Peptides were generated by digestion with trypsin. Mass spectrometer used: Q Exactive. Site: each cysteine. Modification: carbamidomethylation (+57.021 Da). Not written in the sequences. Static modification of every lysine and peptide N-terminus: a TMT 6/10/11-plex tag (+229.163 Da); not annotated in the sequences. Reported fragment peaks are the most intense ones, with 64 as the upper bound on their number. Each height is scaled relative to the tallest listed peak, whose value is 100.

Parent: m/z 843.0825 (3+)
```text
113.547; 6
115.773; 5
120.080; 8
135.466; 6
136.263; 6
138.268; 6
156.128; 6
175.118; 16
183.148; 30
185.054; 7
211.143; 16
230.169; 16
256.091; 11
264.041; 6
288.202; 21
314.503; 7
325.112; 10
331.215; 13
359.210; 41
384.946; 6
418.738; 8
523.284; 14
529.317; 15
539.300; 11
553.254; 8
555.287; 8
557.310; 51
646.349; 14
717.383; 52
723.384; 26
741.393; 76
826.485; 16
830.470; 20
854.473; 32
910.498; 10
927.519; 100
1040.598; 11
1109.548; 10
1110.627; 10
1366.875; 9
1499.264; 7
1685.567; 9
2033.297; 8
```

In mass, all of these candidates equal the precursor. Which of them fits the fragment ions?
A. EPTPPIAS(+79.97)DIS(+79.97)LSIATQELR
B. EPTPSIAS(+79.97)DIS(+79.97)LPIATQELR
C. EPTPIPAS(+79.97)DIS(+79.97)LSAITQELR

Which one? B, EPTPSIAS(+79.97)DIS(+79.97)LPIATQELR.

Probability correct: 0.98
Identified fragments: 927.52 -> y8 | 741.39 -> b5 | 717.38 -> y6 | 557.31 -> b3 | 359.21 -> b1 | 854.47 -> b6 | 183.15 -> int. LP-CO | 723.38 -> b5-H2O | 288.20 -> y2 | 830.47 -> y7 | 230.17 -> whole tag | 211.14 -> int. LP | 175.12 -> y1 | 826.49 -> a6 | 529.32 -> a3 | 646.35 -> y5 | 331.22 -> a1 | 539.30 -> b3-H2O | 1040.60 -> y9 | 910.50 -> y8-NH3